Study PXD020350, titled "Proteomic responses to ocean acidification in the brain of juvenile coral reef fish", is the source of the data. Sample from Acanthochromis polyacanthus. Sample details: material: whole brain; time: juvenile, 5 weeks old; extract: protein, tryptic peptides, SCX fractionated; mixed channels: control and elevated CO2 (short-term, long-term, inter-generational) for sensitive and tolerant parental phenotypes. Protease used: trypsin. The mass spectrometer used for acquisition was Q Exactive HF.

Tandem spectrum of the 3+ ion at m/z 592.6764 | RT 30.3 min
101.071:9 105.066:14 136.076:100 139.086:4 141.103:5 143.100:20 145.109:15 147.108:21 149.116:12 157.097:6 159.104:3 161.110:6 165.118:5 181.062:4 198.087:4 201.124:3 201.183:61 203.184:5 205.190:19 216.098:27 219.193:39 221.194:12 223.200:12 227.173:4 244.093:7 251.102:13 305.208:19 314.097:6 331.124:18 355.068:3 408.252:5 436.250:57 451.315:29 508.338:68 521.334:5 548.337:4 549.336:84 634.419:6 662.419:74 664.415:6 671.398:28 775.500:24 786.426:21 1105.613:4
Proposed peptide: (+304.21)-MLLLSQDYGK(+304.21) (99%)
Modifications: an iTRAQ 8-plex tag on the N-terminus and an iTRAQ 8-plex tag on K10
Calculated mass: 1775.0113 Da
Matched intensity: 66%
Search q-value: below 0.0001
Marked peaks:
451.32 → y1
508.34 → y2
671.40 → y3
786.43 → y4
436.25 → b1
549.34 → b2
662.42 → b3
775.50 → b4
1105.61 → b7
408.25 → a1
521.33 → a2
634.42 → a3
198.09 → int. SQ-H2O
216.10 → int. SQ
227.17 → int. LL
244.09 → int. QD
331.12 → int. SQD
101.07 → imm Q
136.08 → imm Y
305.21 → whole tag